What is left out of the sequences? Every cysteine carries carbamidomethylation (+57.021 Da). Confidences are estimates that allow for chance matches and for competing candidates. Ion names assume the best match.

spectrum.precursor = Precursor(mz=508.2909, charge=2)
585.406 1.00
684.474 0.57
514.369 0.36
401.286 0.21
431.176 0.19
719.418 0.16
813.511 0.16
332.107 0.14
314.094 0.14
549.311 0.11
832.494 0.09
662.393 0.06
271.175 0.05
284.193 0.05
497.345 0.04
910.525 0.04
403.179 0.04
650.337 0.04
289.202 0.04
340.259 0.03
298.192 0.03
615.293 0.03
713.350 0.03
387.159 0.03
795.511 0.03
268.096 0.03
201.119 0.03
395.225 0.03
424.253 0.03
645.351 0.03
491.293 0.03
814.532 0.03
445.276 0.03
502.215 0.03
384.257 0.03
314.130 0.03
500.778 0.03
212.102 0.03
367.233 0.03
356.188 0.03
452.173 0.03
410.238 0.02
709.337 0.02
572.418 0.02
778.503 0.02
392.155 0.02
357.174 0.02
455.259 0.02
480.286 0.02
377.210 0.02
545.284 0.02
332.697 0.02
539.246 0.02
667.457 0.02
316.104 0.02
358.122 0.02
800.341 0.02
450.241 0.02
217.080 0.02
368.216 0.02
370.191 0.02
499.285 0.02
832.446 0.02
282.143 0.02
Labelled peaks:
y(5) 585.406
y(6) 684.474
y(4) 514.369
y(3) 401.286
b(4) 431.176
y(7) 813.511
b(3) 332.107
b(3)-H2O 314.094
y(2)-NH3 271.175
internal-VAI 284.193
y(4)-NH3 497.345
a(4) 403.179
internal-ILI 340.259
b(6) 615.293
y(7)-H2O 795.511
b(5) 502.215
y(3)-NH3 384.257
internal-SE 217.080
precursor-H2O++ 499.285
Peptide call: DSEVAILIR (prob. 0.99)
PTMs: none | Calculated monoisotopic mass: 1014.5710 Da | Mass error: -3.7 ppm | Matched intensity: 68% | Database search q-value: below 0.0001 | Protein: Phospholipase D1 (SPO14, P36126) | Position in protein: 1124-1132 | Order taken from the database: D1-S2, L7-R9

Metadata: Taxonomy: Saccharomyces cerevisiae. Vacuoles were isolated from wild-type and vps35 deletion Saccharomyces cerevisiae grown to stationary phase and analysed by label-free proteomics. The aim was to identify retromer cargoes that accumulate in vacuoles when the retromer subunit Vps35 is missing. The sample: strain: BY4741; material: isolated vacuoles; genotype: vps35 deletion; time: stationary phase. Enzyme: trypsin. Note that the instrument was timsTOF Pro.